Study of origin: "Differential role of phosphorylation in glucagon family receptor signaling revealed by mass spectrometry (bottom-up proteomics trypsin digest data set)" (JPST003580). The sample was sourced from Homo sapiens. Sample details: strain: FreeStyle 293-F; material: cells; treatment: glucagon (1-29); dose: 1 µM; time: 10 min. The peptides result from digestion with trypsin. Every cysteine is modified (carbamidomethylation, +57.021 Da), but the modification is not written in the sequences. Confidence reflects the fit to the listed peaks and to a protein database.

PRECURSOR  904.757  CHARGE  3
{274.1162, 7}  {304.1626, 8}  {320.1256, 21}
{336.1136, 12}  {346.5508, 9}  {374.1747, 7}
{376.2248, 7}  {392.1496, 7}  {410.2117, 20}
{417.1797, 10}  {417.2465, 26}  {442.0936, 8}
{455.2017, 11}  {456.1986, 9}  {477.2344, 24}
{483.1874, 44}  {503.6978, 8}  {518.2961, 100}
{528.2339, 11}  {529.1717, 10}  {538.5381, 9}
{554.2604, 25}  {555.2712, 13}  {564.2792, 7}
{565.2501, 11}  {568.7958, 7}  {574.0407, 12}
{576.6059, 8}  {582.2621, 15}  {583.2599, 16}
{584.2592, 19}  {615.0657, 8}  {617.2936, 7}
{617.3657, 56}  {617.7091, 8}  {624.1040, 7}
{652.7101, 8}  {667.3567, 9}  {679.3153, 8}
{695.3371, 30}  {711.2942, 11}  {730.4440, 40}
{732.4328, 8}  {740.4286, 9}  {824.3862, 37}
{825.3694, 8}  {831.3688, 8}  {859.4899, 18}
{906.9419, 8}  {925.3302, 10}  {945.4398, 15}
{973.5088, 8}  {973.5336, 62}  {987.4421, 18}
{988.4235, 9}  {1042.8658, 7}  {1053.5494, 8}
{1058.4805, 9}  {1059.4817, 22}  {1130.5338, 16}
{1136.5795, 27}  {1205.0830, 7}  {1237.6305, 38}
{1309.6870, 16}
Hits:
* GDFYVIEYAACDATYNEIVTLER	very strong
Modified residues: only the fixed ones; Chemical formula: C121H178N28O41S; Monoisotopic mass: 2711.2425 Da; Explained intensity: 58%; Protein: RNA-binding protein FXR2 (FXR2, P51116); Position in protein: 99-121; Organism: Homo sapiens
Fragment ions: 518.2961 [y4] | 973.5336 [y8] | 617.3657 [y5] | 483.1874 [b4] | 730.4440 [y6] | 1237.6305 [y10] | 824.3862 [b7] | 695.3371 [b6] | 1136.5795 [y9] | 417.2465 [y3] | 554.2604 [a5] | 477.2344 [int(IEYA)] | 320.1256 [b3] | 859.4899 [y7] | 987.4421 [b8] | 582.2621 [b5] | 1058.4805 [b9] | 304.1626 [y2] | 376.2248 [int(YVI)] | 568.7958 [y9²⁺]